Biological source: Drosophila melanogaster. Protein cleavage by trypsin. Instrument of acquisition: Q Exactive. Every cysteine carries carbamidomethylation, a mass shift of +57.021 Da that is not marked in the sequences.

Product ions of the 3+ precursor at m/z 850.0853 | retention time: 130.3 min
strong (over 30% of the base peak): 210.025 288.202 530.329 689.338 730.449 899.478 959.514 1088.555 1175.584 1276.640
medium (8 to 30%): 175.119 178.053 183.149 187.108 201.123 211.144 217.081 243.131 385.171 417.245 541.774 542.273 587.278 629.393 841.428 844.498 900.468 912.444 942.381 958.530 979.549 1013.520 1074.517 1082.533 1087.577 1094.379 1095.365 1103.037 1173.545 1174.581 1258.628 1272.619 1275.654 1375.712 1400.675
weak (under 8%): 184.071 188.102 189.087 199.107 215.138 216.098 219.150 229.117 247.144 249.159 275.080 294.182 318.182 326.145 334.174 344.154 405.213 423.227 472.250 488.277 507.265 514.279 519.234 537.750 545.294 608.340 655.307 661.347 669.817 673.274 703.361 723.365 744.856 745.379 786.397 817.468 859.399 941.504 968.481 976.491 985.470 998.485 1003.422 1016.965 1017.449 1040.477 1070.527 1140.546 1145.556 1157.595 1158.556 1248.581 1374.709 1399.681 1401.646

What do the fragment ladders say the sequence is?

The precursor at m/z 850.0853, charge 3+, has a neutral mass of 2547.234 Da.

y ions, from the C-terminus, starting at water plus a proton (19.018):
y1 175.119: +156.101 = R
y2 288.202: +113.083 = L/I
y3 417.245: +129.043 = E
y4 530.329: +113.084 = L/I
y5 629.393: +99.064 = V
y6 730.449: +101.056 = T
y7 844.498: +114.049 = N
y8 959.514: +115.016 = perhaps D
y9 1088.555: +129.041 = E
y10 1175.584: +87.029 = S
y11 1276.640: +101.056 = T
y12 1375.712: +99.072 = V
Intact peptide (MH+) less the final y ion: 1172.53 = an unresolved gap

Take a proton (1.007) as the start and read the b series from the N-terminus:
b ion 334.174: +333.167 = a mass that would fit F + W
b ion 405.213: +71.039 = A
b ion 542.273: +137.060 = H
b ion 689.338: +147.065 = F
b ion 786.397: +97.059 = P
b ion 899.478: +113.081 = L/I
b ion 1013.520: +114.042 = N
b ion 1173.545: +160.025 = C(+57.02)
b ion 1272.619: +99.074 = V

Together the steps give <333.167>AHFPLNCVTSE<115.016>NTVLELR, with each open stretch written as its mass. L is written for L/I.

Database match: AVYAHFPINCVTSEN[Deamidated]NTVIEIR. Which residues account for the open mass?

Gap 333.167 -> AVY (333.169)
Gap 115.016 -> N[Deamidated] (115.027)
Peptide mass: 2547.243 Da (calculated).

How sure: 85%
Alternatives: AVYAHFPINCVTSENN[Deamidated]TVIEIR (10%)
Fragment matches, assuming the first:
1276.640  y11
959.514  y8
689.338  b6
1175.584  y10
899.478  b8
730.449  y6
1088.555  y9
530.329  y4
288.202  y2
844.498  y7
175.119  y1
1013.520  b9
542.273  b5
1173.545  b10
629.393  y5
417.245  y3
1272.619  b11
183.149  int. PI-CO
211.144  int. PI
587.278  b10 2+
1258.628  y11-H2O
1375.712  y12
201.123  int. VT
217.081  int. SE
334.174  b3
661.347  a6
519.234  int. YAHF
941.504  y8-H2O
514.279  a5
1158.556  y10-NH3
1157.595  y10-H2O
275.080  int. NC
405.213  b4
507.265  b9 2+
1145.556  a10
189.087  int. TS
188.102  int. NT-CO
216.098  int. NT
786.397  b7